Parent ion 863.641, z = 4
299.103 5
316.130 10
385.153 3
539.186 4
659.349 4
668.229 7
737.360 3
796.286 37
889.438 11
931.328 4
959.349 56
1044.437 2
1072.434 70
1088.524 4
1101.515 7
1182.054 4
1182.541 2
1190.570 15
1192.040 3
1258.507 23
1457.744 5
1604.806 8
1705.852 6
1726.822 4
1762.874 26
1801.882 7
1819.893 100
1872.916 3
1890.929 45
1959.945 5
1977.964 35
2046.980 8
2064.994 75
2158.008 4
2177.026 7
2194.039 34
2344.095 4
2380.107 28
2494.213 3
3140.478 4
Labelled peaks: 659.349 -> y6 | 889.438 -> y8 +TE | 1101.515 -> y10 +PD | 1457.744 -> y13 +SIR | 1604.806 -> y14 +F | 1705.852 -> y15 +T | 1762.874 -> y16 +G | 1819.893 -> y17 +G | 1890.929 -> y18 +A | 1977.964 -> y19 +S | 2064.994 -> y20 +S | 2194.039 -> y21 +E | 2380.107 -> y22 +W | 1190.570 -> y22(2+) | 539.186 -> b4 | 668.229 -> b5 +E | 796.286 -> b6 +Q | 959.349 -> b7 +Y | 1072.434 -> b8 +I | 1258.507 -> b9 +W | 1801.882 -> y17-H2O | 1872.916 -> y18-H2O | 1959.945 -> y19-H2O | 2046.980 -> y20-H2O | 2177.026 -> y21-NH3 | 1088.524 -> y21-H2O(2+) | 1182.054 -> y22-NH3(2+) | 1044.437 -> a8 | 316.130 -> int WE
Interpretation: [Carbamidomethyl]-HNDDEQYIWESSAGGTFSIRPDTEGEQLGR, low or H[Carbamidomethyl]NDDEQYIWESSAGGTFSIRPDTEGEQLGR, very low
The doubt is over which residue is modified.
Measured neutral mass: 3450.535 Da

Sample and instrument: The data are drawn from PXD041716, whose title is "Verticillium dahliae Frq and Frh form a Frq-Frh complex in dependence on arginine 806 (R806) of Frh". Species of origin: Verticillium dahliae JR2. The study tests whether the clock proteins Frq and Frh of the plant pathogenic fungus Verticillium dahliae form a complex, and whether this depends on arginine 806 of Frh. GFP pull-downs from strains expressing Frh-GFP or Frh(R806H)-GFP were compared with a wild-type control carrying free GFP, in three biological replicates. Conditions of this sample: strain: JR2; material: mycelium; medium: simulated xylem medium; time: 2 days; extract: GFP pull-down eluate. The digest was prepared with trypsin. What were the spectra measured on? Q Exactive HF. The software merged each recognised isotope cluster into one peak at charge 1.